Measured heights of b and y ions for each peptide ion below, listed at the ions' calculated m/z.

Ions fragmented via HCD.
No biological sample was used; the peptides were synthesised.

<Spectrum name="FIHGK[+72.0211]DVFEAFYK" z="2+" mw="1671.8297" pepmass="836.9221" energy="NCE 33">
<MZ>147.113 261.160 310.176 398.219 455.240 457.245 528.282 573.285 657.324 706.846 763.388 770.383 804.393 869.452 903.461 1016.520 1018.488 1145.563 1216.600 1218.604 1275.626 1363.668 1412.684</MZ>
<int>55 9 57 50 6 26 23 7 11 100 6 21 15 23 12 15 15 25 36 12 58 18 29</int>
<label>"y1" "b2" "y2" "b3" "b4" "y3" "y4" "b9^2" "y5" "y11^2" "y12^2" "b6" "y6" "b7" "y7" "b8" "y8" "b9" "b10" "y9" "y10" "b11" "y11"</label>
</Spectrum>

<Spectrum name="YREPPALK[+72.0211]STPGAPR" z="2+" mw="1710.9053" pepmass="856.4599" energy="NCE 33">
<MZ>175.119 272.172 320.172 449.214 497.283 598.331 608.322 632.356 685.359 685.363 885.479 998.563 1166.653 1215.637 1263.706</MZ>
<int>100 23 50 90 32 15 19 41 20 20 13 20 17 29 86</int>
<label>"y1" "y2" "b2" "b3" "y5" "y6" "b10^2" "y12^2" "b12^2" "y7" "y8" "y9" "y11" "b10" "y12"</label>
</Spectrum>

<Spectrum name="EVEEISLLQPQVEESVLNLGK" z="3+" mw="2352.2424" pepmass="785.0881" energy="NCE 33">
<MZ>147.113 204.134 229.118 317.218 358.161 431.261 487.203 544.345 600.288 643.414 656.859 687.320 730.446 800.404 859.488 913.488 988.531 1087.599 1312.711</MZ>
<int>21 33 36 22 22 30 31 33 8 19 56 12 29 16 36 11 62 57 100</int>
<label>"y1" "y2" "b2" "y3" "b3" "y4" "b4" "y5" "b5" "y6" "y12^2" "b6" "y7" "b7" "y8" "b8" "y9" "y10" "y12"</label>
</Spectrum>

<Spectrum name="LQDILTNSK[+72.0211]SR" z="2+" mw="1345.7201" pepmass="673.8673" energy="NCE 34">
<MZ>175.119 242.150 262.151 357.177 439.241 462.267 470.261 549.299 553.296 663.342 764.390 877.474 990.558 1105.585 1233.643</MZ>
<int>11 34 4 57 1 4 8 10 1 22 68 81 30 100 4</int>
<label>"y1" "b2" "y2" "b3" "y7^2" "y3" "b4" "y4" "y9^2" "y5" "y6" "y7" "y8" "y9" "y10"</label>
</Spectrum>

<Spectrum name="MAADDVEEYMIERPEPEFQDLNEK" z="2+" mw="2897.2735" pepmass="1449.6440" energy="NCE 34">
<MZ>147.113 203.085 274.122 276.155 390.198 503.282 504.176 618.309 893.436 1119.532 1743.855 1779.756</MZ>
<int>34 35 45 55 100 88 73 37 35 70 38 41</int>
<label>"y1" "b2" "b3" "y2" "y3" "y4" "b5" "y5" "y7" "y9" "y14" "b15"</label>
</Spectrum>

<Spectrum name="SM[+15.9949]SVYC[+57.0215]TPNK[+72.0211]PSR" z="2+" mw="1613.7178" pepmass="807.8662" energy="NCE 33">
<MZ>175.119 235.075 262.151 322.107 359.204 385.711 421.175 436.235 559.320 584.238 673.363 770.416 871.463</MZ>
<int>11 60 1 28 46 1 11 1 8 2 5 100 51</int>
<label>"y1" "b2" "y2" "b3" "y3" "y6^2" "b4" "y7^2" "y4" "b5" "y5" "y6" "y7"</label>
</Spectrum>

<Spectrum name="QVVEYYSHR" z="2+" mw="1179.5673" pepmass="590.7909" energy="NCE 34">
<MZ>175.119 228.134 327.203 427.693 477.227 725.337 854.379 953.448</MZ>
<int>3 100 30 1 1 1 73 19</int>
<label>"y1" "b2" "b3" "y6^2" "y7^2" "y5" "y6" "y7"</label>
</Spectrum>

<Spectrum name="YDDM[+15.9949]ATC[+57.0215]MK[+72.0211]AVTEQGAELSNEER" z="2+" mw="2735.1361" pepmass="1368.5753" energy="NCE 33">
<MZ>175.119 279.098 304.162 394.124 547.247 634.279 747.363 876.406 947.443 1004.464 1132.523 1261.566 1362.613 1461.682 1532.719</MZ>
<int>74 18 35 39 23 77 59 38 20 74 57 39 100 81 68</int>
<label>"y1" "b2" "y2" "b3" "y4" "y5" "y6" "y7" "y8" "y9" "y10" "y11" "y12" "y13" "y14"</label>
</Spectrum>

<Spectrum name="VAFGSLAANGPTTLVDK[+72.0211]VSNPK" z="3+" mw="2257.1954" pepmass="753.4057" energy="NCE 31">
<MZ>147.113 171.113 244.166 318.181 358.208 430.230 445.241 544.309 575.319 637.354 646.356 771.412 831.436 859.452 888.457 958.520 1071.604 1172.652 1300.690 1370.753 1399.758 1427.774 1514.785 1683.891</MZ>
<int>34 59 100 13 49 6 30 38 2 3 22 17 4 84 7 89 6 8 7 3 7 11 3 4</int>
<label>"y1" "b2" "y2" "b3" "y3" "y7^2" "y4" "y5" "b6" "y11^2" "b7" "y14^2" "b9" "y7" "b10" "y8" "y9" "y10" "b14" "y12" "b15" "y13" "b16" "y16"</label>
</Spectrum>

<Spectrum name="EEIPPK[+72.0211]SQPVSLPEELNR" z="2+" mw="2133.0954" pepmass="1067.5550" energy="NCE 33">
<MZ>175.119 259.092 289.162 402.246 469.229 531.289 757.384 766.398 833.444 853.430 870.468 881.970 957.500 981.489 1056.568 1153.621 1264.642 1281.680 1368.712 1568.828 1665.881 1762.933</MZ>
<int>3 8 1 3 1 3 18 1 7 1 2 100 9 1 2 34 3 7 14 3 7 5</int>
<label>"y1" "b2" "y2" "y3" "b4" "y4" "y6" "b6" "y14^2" "b7" "y7" "y15^2" "y8" "b8" "y9" "y10" "b11" "y11" "y12" "y13" "y14" "y15"</label>
</Spectrum>

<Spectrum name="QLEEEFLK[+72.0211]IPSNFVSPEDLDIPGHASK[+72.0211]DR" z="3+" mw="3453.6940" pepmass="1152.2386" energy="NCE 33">
<MZ>175.119 545.277 577.294 648.331 811.394 854.910 939.464 1052.548 1127.043 1167.575 1183.585 1280.659 1621.782 1708.814</MZ>
<int>20 14 9 18 10 12 100 35 62 11 23 10 37 26</int>
<label>"y1" "b8^2" "y4" "y5" "y14^2" "y15^2" "y8" "y9" "y20^2" "y10" "y21^2" "y11" "y14" "y15"</label>
</Spectrum>

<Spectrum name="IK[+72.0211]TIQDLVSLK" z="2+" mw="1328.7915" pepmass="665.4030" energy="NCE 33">
<MZ>147.113 260.197 314.207 347.229 415.255 446.297 559.381 608.861 656.398 674.408 771.425 802.467 915.551 1016.599 1216.715</MZ>
<int>24 14 45 28 22 9 12 7 4 13 5 25 31 100 15</int>
<label>"y1" "y2" "b2" "y3" "b3" "y4" "y5" "y10^2" "b5" "y6" "b6" "y7" "y8" "y9" "y10"</label>
</Spectrum>